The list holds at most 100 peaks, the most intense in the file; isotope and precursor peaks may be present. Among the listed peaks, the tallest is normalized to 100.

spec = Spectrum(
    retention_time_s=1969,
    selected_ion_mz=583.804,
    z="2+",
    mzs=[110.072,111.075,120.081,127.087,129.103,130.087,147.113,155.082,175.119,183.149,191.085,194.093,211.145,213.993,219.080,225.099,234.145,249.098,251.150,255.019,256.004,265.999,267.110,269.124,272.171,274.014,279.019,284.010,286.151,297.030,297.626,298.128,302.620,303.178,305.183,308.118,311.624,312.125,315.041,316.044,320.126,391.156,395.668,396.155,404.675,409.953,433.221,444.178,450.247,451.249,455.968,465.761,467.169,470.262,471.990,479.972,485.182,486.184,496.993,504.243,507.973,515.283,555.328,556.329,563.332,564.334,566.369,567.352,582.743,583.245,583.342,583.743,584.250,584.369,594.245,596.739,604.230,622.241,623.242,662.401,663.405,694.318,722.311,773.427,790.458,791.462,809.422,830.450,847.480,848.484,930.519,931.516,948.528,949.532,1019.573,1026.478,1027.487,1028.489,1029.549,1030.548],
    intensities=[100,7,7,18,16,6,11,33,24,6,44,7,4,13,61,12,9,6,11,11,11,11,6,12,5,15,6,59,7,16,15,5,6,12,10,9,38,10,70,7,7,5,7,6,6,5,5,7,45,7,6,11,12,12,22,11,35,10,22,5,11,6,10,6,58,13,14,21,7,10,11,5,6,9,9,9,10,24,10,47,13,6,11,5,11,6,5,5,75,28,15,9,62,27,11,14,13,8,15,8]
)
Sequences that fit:
* M(+15.99)ATGQVLFQR (confidence 99%)
Modified residues: oxidation on M1
Formula: C50H83N15O15S
Share of listed intensity explained: 40%
Protein: Cyclin-L2 (CCNL2, Q96S94)
Protein positions: 99-108
Stretches of unproven order: none
Peak annotations: 120.081 [imm(F)] | 155.082 [b2-CH4SO] | 175.119 [y1] | 191.085 [a2] | 219.080 [b2] | 286.151 [y2-NH3] | 303.178 [y2] | 320.126 [b3] | 433.221 [y3-NH3] | 450.247 [y3] | 451.249 [y3 M+1] | 465.761 [y8-H2O^2] | 563.332 [y4] | 564.334 [y4 M+1] | 662.401 [y5] | 663.405 [y5 M+1] | 773.427 [y6-NH3] | 790.458 [y6] | 791.462 [y6 M+1] | 830.450 [y7-NH3] | 847.480 [y7] | 848.484 [y7 M+1] | 930.519 [y8-H2O] | 931.516 [y8-H2O M+1] | 948.528 [y8] | 949.532 [y8 M+1] | 1019.573 [y9]

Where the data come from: Organism of origin: Homo sapiens. The technique used to fragment the peptides was HCD.